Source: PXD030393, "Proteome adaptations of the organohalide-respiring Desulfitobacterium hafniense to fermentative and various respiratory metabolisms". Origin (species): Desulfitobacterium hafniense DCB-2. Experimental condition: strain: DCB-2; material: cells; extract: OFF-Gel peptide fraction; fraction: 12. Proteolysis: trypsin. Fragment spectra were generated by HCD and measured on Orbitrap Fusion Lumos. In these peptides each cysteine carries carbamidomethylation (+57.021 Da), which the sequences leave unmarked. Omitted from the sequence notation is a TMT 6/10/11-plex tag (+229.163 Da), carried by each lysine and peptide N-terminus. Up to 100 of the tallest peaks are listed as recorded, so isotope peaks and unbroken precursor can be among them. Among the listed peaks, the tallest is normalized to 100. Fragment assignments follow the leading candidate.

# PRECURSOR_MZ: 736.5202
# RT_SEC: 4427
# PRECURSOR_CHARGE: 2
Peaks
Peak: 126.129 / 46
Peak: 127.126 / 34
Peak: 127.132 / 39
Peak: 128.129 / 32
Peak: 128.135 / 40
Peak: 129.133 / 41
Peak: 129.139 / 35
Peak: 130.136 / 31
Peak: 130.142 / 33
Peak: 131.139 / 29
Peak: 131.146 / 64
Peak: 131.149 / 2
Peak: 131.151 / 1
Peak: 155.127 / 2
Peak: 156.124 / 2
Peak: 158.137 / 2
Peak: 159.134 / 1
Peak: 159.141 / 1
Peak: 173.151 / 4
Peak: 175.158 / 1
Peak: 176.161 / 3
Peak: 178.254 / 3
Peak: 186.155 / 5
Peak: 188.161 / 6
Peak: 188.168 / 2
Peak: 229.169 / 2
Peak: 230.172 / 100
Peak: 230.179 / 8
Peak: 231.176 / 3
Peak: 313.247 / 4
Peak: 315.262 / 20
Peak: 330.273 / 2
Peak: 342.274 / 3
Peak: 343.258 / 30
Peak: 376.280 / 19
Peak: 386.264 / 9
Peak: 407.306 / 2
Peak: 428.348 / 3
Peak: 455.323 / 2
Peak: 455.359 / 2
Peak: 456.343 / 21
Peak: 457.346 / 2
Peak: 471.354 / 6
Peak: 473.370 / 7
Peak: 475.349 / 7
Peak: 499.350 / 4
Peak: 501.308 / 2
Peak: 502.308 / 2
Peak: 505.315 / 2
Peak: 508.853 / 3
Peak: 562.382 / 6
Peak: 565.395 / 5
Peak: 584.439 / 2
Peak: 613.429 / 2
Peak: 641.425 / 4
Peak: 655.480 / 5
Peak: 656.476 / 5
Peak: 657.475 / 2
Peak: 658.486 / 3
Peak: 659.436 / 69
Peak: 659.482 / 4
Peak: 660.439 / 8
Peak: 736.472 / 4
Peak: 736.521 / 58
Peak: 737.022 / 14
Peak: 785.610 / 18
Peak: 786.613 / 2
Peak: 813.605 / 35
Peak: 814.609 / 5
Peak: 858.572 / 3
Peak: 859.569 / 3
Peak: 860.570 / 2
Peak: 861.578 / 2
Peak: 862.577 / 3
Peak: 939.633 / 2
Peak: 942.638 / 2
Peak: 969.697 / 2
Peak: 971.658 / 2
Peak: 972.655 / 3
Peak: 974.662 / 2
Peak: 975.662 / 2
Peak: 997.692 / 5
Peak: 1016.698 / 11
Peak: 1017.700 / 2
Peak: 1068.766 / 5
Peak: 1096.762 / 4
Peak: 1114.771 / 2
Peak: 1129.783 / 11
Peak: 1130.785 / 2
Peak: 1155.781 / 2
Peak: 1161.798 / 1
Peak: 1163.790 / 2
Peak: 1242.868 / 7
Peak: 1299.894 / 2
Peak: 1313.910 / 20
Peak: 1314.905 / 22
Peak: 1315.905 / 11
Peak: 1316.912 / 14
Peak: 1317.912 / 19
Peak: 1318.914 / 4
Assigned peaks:
m/z 126.129: reporter
m/z 127.126: reporter
m/z 127.132: reporter
m/z 128.129: reporter
m/z 128.135: reporter
m/z 129.133: reporter
m/z 129.139: reporter
m/z 130.136: reporter
m/z 130.142: reporter
m/z 131.139: reporter
m/z 131.146: reporter
m/z 131.149: reporter
m/z 131.151: reporter
m/z 230.172: intact tag
m/z 231.176: intact tag isotope
m/z 315.262: a1
m/z 343.258: b1
m/z 376.280: y1
m/z 428.348: a2
m/z 455.323: int KP
m/z 456.343: b2
m/z 457.346: b2 isotope
m/z 471.354: int LK
m/z 475.349: y2
m/z 499.350: b5++
m/z 508.853: y5++
m/z 562.382: y3
m/z 565.395: y6++
m/z 641.425: y4-H2O
m/z 659.436: y4
m/z 660.439: y4 isotope
m/z 736.521: prec++
m/z 737.022: prec++ isotope
m/z 785.610: a3
m/z 786.613: a3 isotope
m/z 813.605: b3
m/z 814.609: b3 isotope
m/z 969.697: a5
m/z 997.692: b5
m/z 1016.698: y5
m/z 1017.700: y5 isotope
m/z 1068.766: a6
m/z 1096.762: b6
m/z 1129.783: y6
m/z 1130.785: y6 isotope
Peptide: ILKPSVK
Reliability: near certain, 99%
Theoretical neutral mass: 1471.0106 Da
Cleavages seen: 6 of 6
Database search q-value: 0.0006
Protein: Large ribosomal subunit protein uL3 (rplC, Q250N2)
Species: Desulfitobacterium hafniense
Precursor neutral mass: 1471.026 Da
Peptide ends: one end was not made by the enzyme
Order taken from the database: none